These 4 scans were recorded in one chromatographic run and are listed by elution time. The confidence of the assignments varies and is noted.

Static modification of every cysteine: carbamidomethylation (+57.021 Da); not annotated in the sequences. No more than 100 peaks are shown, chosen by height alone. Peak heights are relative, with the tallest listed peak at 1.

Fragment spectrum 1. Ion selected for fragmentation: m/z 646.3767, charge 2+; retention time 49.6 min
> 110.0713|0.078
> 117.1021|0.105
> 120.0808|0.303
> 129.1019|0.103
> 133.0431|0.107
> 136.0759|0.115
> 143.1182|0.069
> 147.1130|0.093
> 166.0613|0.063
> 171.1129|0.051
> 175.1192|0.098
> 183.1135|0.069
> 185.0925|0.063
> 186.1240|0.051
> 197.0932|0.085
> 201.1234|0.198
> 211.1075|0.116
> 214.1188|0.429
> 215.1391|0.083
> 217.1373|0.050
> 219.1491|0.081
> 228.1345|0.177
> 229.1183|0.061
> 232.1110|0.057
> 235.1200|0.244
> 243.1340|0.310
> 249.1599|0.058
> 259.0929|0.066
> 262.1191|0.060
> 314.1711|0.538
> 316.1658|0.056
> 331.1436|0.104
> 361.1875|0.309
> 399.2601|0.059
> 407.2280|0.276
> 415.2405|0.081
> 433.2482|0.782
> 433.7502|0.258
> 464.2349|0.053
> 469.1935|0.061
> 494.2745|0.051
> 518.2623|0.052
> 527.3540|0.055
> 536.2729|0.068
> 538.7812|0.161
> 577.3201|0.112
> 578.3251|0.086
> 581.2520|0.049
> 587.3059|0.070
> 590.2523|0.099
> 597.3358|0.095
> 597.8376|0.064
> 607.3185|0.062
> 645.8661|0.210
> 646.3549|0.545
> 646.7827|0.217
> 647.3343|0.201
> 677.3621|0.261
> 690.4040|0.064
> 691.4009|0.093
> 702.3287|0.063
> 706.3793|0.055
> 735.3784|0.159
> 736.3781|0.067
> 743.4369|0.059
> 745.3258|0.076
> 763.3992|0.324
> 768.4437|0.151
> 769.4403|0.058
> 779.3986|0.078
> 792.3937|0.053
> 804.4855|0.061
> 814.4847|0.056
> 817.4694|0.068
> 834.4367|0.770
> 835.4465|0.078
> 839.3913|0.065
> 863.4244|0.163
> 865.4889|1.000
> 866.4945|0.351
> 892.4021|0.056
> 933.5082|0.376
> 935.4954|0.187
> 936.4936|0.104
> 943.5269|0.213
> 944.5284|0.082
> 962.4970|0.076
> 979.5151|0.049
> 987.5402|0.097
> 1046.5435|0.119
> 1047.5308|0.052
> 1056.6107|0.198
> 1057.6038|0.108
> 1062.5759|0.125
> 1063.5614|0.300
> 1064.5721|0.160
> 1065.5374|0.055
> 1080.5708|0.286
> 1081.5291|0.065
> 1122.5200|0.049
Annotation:
175.12  y1
768.44  y7
865.49  y8
433.25  y8 2+
243.13  b2
314.17  b3
215.14  a2
433.75  y8 2+ isotope
769.44  y7 isotope
866.49  y8 isotope
ID: LEALPPTPGQLR
Match confidence: uncertain, 60%
Likely co-fragmented peptide: VNFVAGAVEPYK (2+, m/z 647.35): y1 147.11, b2 214.12, b3 361.19, y3 407.23, y4 536.27, y6 706.38, y7 763.40, y8 834.44, y9 933.51, y10 1080.57

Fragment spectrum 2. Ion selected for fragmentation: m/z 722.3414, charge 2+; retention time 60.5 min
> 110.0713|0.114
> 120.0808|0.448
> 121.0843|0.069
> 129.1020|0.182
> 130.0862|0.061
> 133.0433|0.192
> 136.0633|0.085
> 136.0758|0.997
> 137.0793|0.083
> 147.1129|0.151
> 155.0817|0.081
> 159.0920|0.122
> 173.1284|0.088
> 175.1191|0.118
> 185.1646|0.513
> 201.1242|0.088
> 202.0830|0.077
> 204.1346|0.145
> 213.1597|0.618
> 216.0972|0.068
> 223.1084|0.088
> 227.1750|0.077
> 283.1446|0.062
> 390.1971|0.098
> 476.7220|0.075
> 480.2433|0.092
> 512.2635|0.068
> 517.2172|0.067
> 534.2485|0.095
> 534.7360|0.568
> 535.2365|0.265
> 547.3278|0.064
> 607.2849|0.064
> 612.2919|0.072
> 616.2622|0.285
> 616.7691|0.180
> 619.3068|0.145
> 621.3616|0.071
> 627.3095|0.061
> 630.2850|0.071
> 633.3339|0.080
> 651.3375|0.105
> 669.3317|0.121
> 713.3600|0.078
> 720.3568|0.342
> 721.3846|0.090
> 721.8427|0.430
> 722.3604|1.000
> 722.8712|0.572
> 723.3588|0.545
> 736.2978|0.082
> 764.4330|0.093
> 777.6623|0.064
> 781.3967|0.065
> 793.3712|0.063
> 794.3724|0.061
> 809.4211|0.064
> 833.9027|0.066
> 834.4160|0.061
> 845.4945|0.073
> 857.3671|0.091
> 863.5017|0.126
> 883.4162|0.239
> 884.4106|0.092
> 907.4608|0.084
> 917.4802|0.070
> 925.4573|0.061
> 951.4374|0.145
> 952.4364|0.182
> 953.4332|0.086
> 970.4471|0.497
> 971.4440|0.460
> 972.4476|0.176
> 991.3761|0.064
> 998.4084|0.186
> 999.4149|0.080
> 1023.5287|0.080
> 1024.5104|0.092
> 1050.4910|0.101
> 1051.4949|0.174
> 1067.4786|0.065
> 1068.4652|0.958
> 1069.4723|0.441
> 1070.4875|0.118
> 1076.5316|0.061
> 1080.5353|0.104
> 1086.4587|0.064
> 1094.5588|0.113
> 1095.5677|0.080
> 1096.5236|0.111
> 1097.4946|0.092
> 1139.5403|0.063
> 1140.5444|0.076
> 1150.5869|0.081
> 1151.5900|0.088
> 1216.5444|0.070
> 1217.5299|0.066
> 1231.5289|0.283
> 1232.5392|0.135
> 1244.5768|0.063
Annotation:
147.11  y1
1068.47  y8
534.74  y8 2+
1231.53  y9
616.26  y9 2+
213.16  b2
390.20  b6 2+
1050.49  b8
129.10  y1-H2O
130.09  y1-NH3
185.16  a2
133.04  imm C(cam)
136.08  imm Y
137.08  imm Y isotope
535.24  y8 2+ isotope
616.77  y9 2+ isotope
1069.47  y8 isotope
1232.54  y9 isotope
ID: LVYDKCDRSCK
Match confidence: uncertain, 40%
Likely co-fragmented peptide: EIGTHILVCAVSYTTQGGEK (3+, m/z 721.70): y6 619.31, y7 720.36, b7 764.43, b8 863.50, y8 883.42, y9 970.45, b9 1023.53

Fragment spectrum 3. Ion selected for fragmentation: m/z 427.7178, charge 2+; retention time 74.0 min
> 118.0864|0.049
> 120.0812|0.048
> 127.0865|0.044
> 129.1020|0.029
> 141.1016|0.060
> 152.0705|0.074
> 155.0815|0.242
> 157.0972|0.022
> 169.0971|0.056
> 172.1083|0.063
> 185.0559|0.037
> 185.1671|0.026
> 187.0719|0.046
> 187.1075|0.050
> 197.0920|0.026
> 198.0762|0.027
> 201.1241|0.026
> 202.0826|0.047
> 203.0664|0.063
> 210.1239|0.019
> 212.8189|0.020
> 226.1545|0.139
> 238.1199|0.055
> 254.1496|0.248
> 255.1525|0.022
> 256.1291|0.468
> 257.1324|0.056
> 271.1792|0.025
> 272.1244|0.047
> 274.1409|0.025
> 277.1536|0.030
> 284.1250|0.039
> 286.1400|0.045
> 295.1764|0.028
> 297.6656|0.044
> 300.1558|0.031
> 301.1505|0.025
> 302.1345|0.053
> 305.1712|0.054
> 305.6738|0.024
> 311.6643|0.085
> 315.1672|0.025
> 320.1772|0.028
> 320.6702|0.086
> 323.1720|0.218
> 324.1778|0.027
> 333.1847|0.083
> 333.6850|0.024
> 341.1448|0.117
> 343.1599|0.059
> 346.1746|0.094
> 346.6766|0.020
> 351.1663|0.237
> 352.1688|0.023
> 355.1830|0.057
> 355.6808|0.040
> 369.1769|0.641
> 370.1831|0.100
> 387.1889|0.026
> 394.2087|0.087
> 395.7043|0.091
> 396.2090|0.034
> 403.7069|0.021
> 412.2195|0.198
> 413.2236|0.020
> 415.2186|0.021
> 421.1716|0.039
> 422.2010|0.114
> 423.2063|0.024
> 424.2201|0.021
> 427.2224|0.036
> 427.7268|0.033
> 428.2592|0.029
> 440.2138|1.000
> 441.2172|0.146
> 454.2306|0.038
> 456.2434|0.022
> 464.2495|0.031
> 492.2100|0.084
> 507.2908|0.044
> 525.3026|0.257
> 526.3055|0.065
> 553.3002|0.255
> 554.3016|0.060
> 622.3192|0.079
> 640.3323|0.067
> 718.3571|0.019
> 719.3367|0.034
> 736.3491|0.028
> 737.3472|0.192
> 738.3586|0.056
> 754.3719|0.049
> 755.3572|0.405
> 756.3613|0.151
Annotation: -
ID: none found

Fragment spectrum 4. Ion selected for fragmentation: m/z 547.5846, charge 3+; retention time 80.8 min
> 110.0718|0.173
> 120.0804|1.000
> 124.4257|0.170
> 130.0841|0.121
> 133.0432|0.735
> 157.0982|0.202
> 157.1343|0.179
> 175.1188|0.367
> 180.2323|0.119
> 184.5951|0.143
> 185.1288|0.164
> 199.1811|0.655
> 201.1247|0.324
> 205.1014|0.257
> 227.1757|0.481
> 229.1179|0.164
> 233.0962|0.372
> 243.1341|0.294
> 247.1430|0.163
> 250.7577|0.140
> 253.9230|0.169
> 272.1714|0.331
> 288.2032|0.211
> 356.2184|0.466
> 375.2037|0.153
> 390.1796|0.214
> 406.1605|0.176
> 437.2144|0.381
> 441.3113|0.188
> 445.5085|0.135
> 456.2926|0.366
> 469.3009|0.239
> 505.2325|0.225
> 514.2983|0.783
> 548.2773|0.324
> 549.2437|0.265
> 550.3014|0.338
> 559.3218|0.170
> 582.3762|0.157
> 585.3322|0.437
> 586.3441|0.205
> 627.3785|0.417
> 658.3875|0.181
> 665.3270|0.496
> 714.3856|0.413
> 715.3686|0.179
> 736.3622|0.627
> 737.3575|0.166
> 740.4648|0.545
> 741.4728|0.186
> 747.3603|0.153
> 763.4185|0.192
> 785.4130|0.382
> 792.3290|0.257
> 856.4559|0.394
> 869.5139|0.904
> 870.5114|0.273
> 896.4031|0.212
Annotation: -
ID: not identified
Seems to contain ions of: LAFLNVQAAEEALPR (3+, m/z 547.97): y1 175.12, b2 185.13, y2 272.17, y4 456.29, b5 559.32, y5 585.33, b6 658.39, y7 785.41, y8 856.46

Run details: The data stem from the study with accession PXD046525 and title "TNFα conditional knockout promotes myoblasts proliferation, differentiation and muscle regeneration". The material is from Mus musculus. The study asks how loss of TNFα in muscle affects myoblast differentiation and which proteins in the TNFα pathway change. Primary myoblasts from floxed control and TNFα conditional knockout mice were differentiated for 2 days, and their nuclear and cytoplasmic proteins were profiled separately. The digest was prepared with trypsin. Fragmentation by HCD; spectra measured on Orbitrap Exploris 480.